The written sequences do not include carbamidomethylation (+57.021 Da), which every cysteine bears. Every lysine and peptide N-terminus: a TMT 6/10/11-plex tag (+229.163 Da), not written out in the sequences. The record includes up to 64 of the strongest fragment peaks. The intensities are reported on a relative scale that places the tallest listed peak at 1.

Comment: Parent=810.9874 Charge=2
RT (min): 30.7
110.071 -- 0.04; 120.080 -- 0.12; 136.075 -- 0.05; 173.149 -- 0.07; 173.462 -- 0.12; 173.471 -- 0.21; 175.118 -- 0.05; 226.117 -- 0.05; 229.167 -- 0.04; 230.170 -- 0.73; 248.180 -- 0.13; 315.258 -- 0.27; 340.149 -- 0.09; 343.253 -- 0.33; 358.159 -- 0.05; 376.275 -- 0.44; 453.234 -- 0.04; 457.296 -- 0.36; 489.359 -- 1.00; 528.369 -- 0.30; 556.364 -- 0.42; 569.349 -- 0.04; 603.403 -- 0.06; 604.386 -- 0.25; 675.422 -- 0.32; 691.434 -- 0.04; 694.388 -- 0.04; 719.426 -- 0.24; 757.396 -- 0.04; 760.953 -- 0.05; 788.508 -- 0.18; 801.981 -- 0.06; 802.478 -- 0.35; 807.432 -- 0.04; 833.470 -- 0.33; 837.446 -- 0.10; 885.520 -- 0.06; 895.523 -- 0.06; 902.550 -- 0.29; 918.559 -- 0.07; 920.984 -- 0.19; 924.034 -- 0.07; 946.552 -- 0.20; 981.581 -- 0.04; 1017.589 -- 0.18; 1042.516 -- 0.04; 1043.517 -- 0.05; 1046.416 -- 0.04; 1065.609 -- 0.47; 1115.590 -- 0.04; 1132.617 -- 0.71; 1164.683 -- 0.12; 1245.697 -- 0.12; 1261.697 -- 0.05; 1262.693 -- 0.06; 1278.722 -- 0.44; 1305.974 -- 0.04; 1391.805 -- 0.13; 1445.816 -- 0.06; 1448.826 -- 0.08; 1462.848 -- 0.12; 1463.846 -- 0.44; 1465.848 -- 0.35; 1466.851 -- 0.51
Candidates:
  INVYNLADLK - secure, 99%
Mods: only the fixed ones
Theoretical neutral mass: 1619.9652 Da
Intensity explained: 70%
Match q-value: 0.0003
From protein: Signal peptidase complex subunit 2 (CTHT_0009190, G0S091)
Neutral mass: 1619.960 Da
Assignments:
y1 376.28
y2 489.36
y3 604.39
y4 675.42
y5 788.51
y6 902.55
y7 1065.61
y8 1164.68
y9 1278.72
b1 343.25
b2 457.30
b3 556.36
b4 719.43
b5 833.47
b6 946.55
b7 1017.59
b8 1132.62
b9 1245.70
y6-NH3 885.52
y9-NH3 1261.70
b8-NH3 1115.59
a1 315.26
a3 528.37
a4 691.43
a6 918.56
parent-H2O++ 801.98
parent-NH3++ 802.48
Y immonium 136.08
cleaved tag 230.17
y9-NH3 isotope 1262.69

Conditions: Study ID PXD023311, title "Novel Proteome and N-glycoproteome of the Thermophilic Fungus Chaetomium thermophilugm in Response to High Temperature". The sample analysed here came from Thermochaetoides thermophila. Recorded for this sample: strain: CGMCC 3.17990; material: mycelium; medium: CCM medium; time: 3 days growth; temperature: 30, 50 and 55 °C mixed in one TMT set; fraction: 17. The digesting enzyme was trypsin. Instrument = Q Exactive Plus; fragmentation = HCD.